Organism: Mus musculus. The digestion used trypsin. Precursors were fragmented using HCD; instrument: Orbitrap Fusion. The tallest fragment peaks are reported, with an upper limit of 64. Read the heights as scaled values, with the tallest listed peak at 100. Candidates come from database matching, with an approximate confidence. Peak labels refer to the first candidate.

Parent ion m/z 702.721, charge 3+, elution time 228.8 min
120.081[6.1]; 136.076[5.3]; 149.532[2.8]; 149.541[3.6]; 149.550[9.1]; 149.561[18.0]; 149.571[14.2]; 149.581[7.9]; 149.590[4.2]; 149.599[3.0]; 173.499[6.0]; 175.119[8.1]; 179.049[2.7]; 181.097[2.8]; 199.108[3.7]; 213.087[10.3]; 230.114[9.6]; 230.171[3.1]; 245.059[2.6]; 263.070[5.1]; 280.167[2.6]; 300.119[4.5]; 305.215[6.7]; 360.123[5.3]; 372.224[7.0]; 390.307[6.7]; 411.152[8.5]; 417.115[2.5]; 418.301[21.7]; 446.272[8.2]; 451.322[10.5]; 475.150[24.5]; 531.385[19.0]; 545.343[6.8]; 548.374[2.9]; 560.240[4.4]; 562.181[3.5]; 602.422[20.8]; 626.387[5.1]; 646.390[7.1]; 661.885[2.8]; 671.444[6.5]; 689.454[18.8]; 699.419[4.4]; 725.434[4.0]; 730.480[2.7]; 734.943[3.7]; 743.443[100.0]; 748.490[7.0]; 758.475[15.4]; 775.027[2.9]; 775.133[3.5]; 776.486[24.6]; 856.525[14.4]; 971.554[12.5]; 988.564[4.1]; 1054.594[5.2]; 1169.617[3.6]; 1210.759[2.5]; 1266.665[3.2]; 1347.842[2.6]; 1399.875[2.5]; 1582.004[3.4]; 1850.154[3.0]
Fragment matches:
175.119  y1 +R
446.272  y4 +SAL
545.343  y5 +V
646.390  y6 +T
743.443  y7 +P
372.224  y7(2+)
856.525  y8 +L
971.554  y9 +D
418.301  b1 +[TMTpro]-I
531.385  b2 +I
602.422  b3 +A
689.454  b4 +S
776.486  b5 +S
988.564  b7 +PD
725.434  y7-18
1054.594  y10-64
1169.617  y11-64
1266.665  y12-64
671.444  b4-18
758.475  b5-18
390.307  a1
748.490  a5
181.097  internal PT-18
199.108  internal PT
213.087  internal PD
263.070  internal DM[Oxidation]
300.119  internal SPD
360.123  internal PDM[Oxidation]
475.150  internal PDM[Oxidation]D
305.215  intact tag
Ranked matches:
1. [TMTpro]-IIASSPDM[Oxidation]DLPTVSALR - 99%
PTMs: a TMTpro tag on the N-terminus and oxidation on M8
Chemical formula: C85[13C]7H157N21[15N]2O30S
Protein: Pyrroline-5-carboxylate reductase 2 (Pycr2, Q922Q4)
Position in protein: 30-46
Organism: Mus musculus
Measured neutral mass: 2105.141 Da
Residues whose order the peaks leave open: P6-D7, S14-L16